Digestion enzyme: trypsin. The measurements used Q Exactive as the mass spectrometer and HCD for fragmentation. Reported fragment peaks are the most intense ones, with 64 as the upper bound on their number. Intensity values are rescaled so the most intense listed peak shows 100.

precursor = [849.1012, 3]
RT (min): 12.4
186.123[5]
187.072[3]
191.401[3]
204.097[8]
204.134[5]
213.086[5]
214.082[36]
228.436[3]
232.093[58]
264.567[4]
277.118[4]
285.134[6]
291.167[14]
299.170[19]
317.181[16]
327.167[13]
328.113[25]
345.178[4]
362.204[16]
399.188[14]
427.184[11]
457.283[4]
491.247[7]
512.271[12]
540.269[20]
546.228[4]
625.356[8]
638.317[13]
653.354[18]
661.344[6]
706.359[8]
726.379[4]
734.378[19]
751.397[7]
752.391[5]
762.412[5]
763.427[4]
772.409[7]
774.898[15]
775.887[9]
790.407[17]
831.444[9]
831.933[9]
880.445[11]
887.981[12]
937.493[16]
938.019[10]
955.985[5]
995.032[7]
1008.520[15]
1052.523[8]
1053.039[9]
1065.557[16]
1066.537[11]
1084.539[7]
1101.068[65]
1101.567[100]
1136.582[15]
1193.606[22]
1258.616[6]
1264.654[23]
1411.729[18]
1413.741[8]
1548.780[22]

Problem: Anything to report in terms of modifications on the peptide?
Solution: No, none to report.

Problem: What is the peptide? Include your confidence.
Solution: SGSLPDDVLLHFAGAGKEIFEASGK
Assignment confidence: 99%
Lower-ranked matches: none

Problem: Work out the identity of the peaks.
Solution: 186.12 y2-18; 204.10 a3; 204.13 y2; 213.09 internal PD; 214.08 b3-18; 232.09 b3; 277.12 internal FE; 285.13 internal HF; 291.17 y3; 317.18 a4; 327.17 b4-18; 328.11 internal PDD; 345.18 b4; 362.20 y4; 427.18 internal PDDV; 491.25 y5; 540.27 internal PDDVL; 638.32 y6; 653.35 internal PDDVLL; 706.36 y14(2+); 734.38 y7-17; 751.40 y7; 774.90 y15(2+); 831.44 y16(2+); 880.45 y8; 887.98 y17(2+); 995.03 y19(2+); 1008.52 y9; 1052.52 y20(2+); 1065.56 y10; 1101.07 y21(2+); 1101.57 y21(2+) M+1; 1136.58 y11; 1193.61 y12; 1264.65 y13; 1411.73 y14; 1548.78 y15

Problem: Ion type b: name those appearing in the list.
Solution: b3 and b4.

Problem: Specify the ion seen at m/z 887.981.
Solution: m/z 887.981, ion y17(2+), the last 17 residues (LLHFAGAGKEIFEASGK), charge 2+.

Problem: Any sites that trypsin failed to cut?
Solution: 1, after K17.

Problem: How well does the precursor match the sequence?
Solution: m/z (calc) = 849.1026; error = -1.7 ppm.